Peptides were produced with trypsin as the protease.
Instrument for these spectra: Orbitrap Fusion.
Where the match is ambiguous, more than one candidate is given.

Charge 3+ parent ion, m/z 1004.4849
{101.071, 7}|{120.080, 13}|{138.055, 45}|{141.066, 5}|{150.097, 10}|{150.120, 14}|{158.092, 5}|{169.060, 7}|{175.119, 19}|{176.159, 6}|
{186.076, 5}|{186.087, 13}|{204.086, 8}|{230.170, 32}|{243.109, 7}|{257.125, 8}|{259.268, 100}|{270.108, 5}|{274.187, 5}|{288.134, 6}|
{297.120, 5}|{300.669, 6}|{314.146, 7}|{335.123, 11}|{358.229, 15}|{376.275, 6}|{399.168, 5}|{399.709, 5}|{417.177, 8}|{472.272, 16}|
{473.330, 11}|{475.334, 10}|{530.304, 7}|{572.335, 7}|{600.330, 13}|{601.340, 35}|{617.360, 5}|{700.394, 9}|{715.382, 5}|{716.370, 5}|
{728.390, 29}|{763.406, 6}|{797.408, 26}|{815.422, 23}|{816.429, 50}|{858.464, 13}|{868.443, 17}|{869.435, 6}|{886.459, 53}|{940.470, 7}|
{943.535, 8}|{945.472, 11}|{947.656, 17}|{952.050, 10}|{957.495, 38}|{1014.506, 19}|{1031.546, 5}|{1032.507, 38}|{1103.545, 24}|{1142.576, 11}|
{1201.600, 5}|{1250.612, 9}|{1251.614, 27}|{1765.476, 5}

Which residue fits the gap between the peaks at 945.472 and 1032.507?
The observed gap, 87.035, agrees with the residue mass of serine (S), 87.032.

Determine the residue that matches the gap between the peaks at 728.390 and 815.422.
The peaks are 87.032 apart, matching serine (S) with residue mass 87.032.

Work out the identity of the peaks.
175.119 [y1 +R]; 274.187 [y2 +V]; 530.304 [y4 +QQ]; 601.340 [y5 +A]; 715.382 [y6 +N]; 816.429 [y7 +T]; 945.472 [y8 +E]; 1032.507 [y9 +S]; 1103.545 [y10 +A]; 1250.612 [y11 +F]; 358.229 [b1 +(tmt)-Q]; 472.272 [b2 +N]; 600.330 [b3 +Q]; 728.390 [b4 +Q]; 815.422 [b5 +S]; 886.459 [b6 +A]; 957.495 [b7 +A]; 1142.576 [b9 +GQ]; 158.092 [y1-NH3]; 797.408 [b5-H2O]; 868.443 [b6-H2O]; 869.435 [b6-NH3]; 940.470 [b7-NH3]; 572.335 [a3]; 700.394 [a4]; 858.464 [a6]; 186.087 [internal GQ]; 243.109 [internal NQ]; 257.125 [internal QQ]; 314.146 [internal QGQ]; 101.071 [Imm-Q]; 120.080 [Imm-F]; 230.170 [cleaved tag]

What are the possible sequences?
(tmt)-QNQQSAAGQGQFGTEFASETNAQQVR (prob. 99%)

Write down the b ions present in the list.
b1, b2, b3, b4, b5, b6, b7 and b9.

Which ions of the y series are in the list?
y1, y2, y4, y5, y6, y7, y8, y9, y10 and y11.

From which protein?
Small, acid-soluble spore protein gamma-type (sspE, P07784), residues 18 to 43.